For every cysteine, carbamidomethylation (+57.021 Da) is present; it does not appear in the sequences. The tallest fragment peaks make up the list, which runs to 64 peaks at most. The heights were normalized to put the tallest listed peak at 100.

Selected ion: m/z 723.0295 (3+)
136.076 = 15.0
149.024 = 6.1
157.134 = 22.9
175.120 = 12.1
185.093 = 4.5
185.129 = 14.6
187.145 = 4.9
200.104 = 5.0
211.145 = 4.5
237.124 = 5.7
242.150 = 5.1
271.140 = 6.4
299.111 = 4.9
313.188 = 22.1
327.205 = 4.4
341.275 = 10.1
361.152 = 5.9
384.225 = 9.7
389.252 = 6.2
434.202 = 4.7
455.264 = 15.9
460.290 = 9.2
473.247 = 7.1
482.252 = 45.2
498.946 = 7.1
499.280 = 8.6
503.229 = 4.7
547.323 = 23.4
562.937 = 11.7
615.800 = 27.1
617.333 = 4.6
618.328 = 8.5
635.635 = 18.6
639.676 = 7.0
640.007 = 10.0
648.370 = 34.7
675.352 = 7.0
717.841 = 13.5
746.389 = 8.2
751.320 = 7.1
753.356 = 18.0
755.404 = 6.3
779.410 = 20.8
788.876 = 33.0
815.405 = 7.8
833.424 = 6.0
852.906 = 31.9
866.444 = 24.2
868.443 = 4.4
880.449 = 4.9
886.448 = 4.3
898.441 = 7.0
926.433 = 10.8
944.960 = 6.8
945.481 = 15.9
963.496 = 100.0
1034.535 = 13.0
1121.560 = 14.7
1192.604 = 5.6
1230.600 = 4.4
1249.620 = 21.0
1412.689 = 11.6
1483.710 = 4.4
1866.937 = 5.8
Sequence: (+43.01)-EKALQAAYGASAPSMTSATLR
ID confidence: high, 90%
Also possible: none found
Molecular formula: C91H151N27O32S; Calculated monoisotopic mass: 2166.0739 Da; Precursor error: -3.3 ppm; Intensity explained: 58%; Cleavages seen: 14 of 20; Organism: Homo sapiens; Neutral mass: 2166.067 Da; Order not fixed by the main ion series: E1-K2, A3-A7, T19-L20
Peaks accounted for: 175.120 [y1], 389.252 [y3], 460.290 [y4], 547.323 [y5], 648.370 [y6], 779.410 [y7], 866.444 [y8], 963.496 [y9], 482.252 [y9++], 1034.535 [y10], 1121.560 [y11], 1192.604 [y12], 1249.620 [y13], 1412.689 [y14], 1866.937 [y19], 755.404 [b7], 945.481 [y9-H2O], 473.247 [y9-H2O++], 157.134 [int(AL-CO)], 185.093 [int(PS)], 185.129 [int(AL)], 200.104 [int(QA)], 242.150 [int(LQ)], 271.140 [int(QAA)], 313.188 [int(ALQ)], 384.225 [int(ALQA)], 434.202 [int(QAAY)], 136.076 [Imm-Y]

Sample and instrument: Species sampled: Homo sapiens. Dissociation method: HCD.